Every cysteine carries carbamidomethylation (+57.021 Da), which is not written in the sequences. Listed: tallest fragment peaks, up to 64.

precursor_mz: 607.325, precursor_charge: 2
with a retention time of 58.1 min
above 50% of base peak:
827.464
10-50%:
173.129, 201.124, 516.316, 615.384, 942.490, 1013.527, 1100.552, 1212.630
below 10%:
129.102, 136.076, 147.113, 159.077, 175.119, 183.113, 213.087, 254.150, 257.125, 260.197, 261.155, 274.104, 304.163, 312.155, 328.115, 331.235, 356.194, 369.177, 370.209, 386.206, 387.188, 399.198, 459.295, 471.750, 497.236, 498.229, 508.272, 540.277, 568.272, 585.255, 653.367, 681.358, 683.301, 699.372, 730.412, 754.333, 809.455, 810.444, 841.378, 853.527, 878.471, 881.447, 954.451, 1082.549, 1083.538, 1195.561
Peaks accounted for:
129.102,y1-H2O
147.113,y1
159.077,int(SA)
173.129,a2
183.113,b2-H2O
201.124,b2
213.087,int(DP)
254.150,b3-H2O
257.125,int(GQA)
260.197,y2
274.104,int(SAD)
312.155,int(PDV)
328.115,int(DPD)
331.235,y3
356.194,int(VGQA)
369.177,b4-H2O
370.209,int(GQAL)
387.188,b4
459.295,y4
471.750,y9 2+
497.236,int(PDVGQ)
516.316,y5
568.272,int(PDVGQA)
615.384,y6
730.412,y7
809.455,y8-H2O
810.444,y8-NH3
827.464,y8
942.490,y9
954.451,b10
1013.527,y10
1082.549,y11-H2O
1083.538,y11-NH3
1100.552,y11
Call: ISADPDVGQALK (99%)
Mods: none; Chemical formula: C52H88N14O19; Calculated mass: 1212.6350 Da; Explained intensity: 85%; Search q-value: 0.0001; Measured neutral mass: 1212.635 Da

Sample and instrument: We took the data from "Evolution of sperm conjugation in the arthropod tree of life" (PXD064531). The sample: organism: Cuerna striata; material: spermatostyles (pooled from several males); extract: SDS-PAGE gel slice, in-gel tryptic digest; fraction: gel slice 3. Digestion enzyme: trypsin. Note that the instrument was Orbitrap Fusion Lumos.